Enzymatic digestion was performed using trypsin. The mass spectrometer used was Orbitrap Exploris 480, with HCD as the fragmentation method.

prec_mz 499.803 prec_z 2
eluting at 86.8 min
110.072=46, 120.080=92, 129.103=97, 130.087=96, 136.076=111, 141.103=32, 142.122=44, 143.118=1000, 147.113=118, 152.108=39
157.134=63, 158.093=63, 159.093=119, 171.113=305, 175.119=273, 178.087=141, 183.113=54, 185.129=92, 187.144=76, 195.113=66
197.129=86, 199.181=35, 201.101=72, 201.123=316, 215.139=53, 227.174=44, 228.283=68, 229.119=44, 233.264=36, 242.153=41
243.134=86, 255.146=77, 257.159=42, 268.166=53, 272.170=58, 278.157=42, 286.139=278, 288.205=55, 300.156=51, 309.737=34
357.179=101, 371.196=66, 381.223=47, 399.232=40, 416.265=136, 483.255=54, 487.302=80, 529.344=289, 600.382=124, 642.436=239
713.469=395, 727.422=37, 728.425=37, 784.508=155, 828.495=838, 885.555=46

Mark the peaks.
{"y1": 175.119, "y2": 288.205, "y3": 416.265, "y4": 529.344, "y5": 642.436, "y6": 713.469, "y7": 828.495, "b2": 171.113, "b3": 286.139, "b4": 357.179, "y1-NH3": 158.093, "y3-NH3": 399.232, "a2": 143.118, "int(AL-CO)": 157.134, "int(AL)": 185.129, "int(LQ)": 242.153, "int(DAL)": 300.156}

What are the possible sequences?
AVDALLQLR
Confidence: 99%
Further peaks fit a co-eluting peptide: LTALLALQR, charge 2, m/z 499.82; its peaks: b2 215.139, y4 487.302, y5 600.382, y7 784.508, y8 885.555